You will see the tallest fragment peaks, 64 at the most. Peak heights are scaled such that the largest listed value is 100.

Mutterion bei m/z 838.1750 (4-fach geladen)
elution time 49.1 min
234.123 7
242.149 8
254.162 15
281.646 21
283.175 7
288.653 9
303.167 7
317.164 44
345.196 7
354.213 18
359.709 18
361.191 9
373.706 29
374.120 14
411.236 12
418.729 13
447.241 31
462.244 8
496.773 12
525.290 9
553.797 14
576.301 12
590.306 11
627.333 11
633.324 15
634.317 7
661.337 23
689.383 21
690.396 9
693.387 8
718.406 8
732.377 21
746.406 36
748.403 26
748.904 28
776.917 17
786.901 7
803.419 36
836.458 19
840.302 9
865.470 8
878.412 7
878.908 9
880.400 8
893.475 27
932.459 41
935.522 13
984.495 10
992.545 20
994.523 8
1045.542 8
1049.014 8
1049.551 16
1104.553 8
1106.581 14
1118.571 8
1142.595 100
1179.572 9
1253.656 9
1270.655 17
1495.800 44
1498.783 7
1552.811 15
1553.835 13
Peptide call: RPH[Carbamidomethyl]NAIFVNFEDEEVPKQPLEAAAQTWR (55%) / [Carbamidomethyl]-RPHNAIFVNFEDEEVPKQPLEAAAQTWR (15%)
Precursor neutral mass: 3348.671 Da
Interpreted peaks under the best match:
b2+ 254.162
b4++ 281.646
b5++ 317.164
internal PKQ 354.213
b6++ 373.706
internal EDE 374.120
b7++ 447.241
y3+ 462.244
b8++ 496.773
b9++ 553.797
y4+ 590.306
b10++ 627.333
b5+ 633.324
y5+ 661.337
a6+ 718.406
y6+ 732.377
b6+ 746.406
y13++ 748.403
y13++ isotope 748.904
y7+ 803.419
b14++ 878.412
b14++ isotope 878.908
b7+ 893.475
y8+ 932.459
y17++ 984.495
b8+ 992.545
y9+ 1045.542
y18++ 1049.014
b18++ 1104.553
b9+ 1106.581
y10+ 1142.595
y20++ 1179.572
b10+ 1253.656
y11+ 1270.655
y13+ 1495.800

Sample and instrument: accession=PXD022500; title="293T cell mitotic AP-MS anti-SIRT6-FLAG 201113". Taxon: Homo sapiens. Recorded for this sample: strain: HEK293T; material: cells; treatment: paclitaxel (mitotic arrest); time: mitosis; medium: DMEM with 10% fetal bovine serum; extract: anti-FLAG immunoprecipitation, in-gel digest. Digestion of the proteins employed trypsin. How were the spectra acquired? On Q Exactive HF, using HCD.